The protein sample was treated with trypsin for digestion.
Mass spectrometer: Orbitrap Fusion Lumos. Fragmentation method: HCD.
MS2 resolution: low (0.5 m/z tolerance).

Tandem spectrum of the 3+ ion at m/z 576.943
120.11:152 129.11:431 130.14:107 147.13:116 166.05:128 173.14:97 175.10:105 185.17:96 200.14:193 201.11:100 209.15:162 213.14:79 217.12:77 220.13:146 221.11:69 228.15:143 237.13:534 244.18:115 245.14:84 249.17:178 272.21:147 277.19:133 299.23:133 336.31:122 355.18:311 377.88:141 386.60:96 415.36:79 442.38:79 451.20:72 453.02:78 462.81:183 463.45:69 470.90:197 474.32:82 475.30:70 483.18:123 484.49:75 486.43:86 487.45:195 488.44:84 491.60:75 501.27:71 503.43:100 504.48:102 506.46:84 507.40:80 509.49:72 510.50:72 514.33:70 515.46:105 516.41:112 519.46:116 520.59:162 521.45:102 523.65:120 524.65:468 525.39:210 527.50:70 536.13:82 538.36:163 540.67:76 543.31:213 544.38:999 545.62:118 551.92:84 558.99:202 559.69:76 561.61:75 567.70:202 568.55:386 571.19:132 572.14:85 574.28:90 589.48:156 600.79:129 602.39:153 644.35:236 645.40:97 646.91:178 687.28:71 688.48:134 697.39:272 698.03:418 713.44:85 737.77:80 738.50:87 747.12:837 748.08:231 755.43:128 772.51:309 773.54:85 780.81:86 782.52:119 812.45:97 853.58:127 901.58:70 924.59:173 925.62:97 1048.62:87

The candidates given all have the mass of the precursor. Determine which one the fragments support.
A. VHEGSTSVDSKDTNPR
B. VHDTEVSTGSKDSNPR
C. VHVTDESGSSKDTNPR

C

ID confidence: very strong, 99%
Peak identities: 175.10 y1; 209.15 a2; 237.13 b2; 272.21 y2; 336.31 b3; 453.02 y8++; 487.45 y4; 488.44 y4 isotope; 524.65 y10++; 544.38 y15+++; 571.19 prec-H2O+++; 589.48 y11++; 602.39 y5; 646.91 y12++; 697.39 y13++; 747.12 y14++; 1048.62 y10